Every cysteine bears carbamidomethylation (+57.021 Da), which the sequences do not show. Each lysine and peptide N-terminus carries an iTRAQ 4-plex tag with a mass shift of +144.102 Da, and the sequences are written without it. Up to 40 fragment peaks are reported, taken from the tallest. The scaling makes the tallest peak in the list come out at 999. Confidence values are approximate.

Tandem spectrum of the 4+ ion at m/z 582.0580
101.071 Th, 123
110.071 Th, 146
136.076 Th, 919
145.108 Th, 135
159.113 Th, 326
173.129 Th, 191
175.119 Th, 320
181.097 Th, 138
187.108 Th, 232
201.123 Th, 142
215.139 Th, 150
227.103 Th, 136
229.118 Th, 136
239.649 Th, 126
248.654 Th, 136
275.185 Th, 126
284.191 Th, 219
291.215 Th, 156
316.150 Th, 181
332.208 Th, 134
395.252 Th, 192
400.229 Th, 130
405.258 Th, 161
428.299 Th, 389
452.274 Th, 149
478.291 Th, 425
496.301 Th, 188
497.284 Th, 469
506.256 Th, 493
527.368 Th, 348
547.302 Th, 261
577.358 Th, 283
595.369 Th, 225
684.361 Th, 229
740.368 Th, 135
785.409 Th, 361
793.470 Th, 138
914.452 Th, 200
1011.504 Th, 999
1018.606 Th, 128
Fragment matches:
- 175.119: y1 +R
- 547.302: y4 +QML
- 684.361: y5 +H
- 785.409: y6 +T
- 914.452: y7 +E
- 1011.504: y8 +P
- 506.256: y8++
- 395.252: b2 +LH
- 496.301: b3 +T
- 248.654: b3++
- 595.369: b4 +V
- 478.291: b3-H2O
- 239.649: b3-H2O++
- 577.358: b4-H2O
- 159.113: int SV-CO
- 173.129: int TV-CO
- 187.108: int SV
- 201.123: int TV
- 227.103: int PE
- 229.118: int VE
- 316.150: int SVE
- 101.071: immonium Q
- 110.071: immonium H
- 136.076: immonium Y
- 145.108: intact tag
Possible sequences:
- LHTVYQSVELPETHQMLR (high)
Modified residues: only the fixed ones
Calculated mass: 2324.2069 Da
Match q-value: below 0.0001
Protein: Short-chain specific acyl-CoA dehydrogenase, mitochondrial (Acads, Q07417)
Measured neutral mass: 2324.203 Da
Order not shown by the fragments: L1-H2, Y5-L10, Q15-L17

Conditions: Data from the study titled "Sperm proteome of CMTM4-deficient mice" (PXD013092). Species: Mus musculus. Sample details: material: sperm; itraq mix: Cmtm4 knockout and wild type. Digestion: trypsin. Instrument | Q Exactive.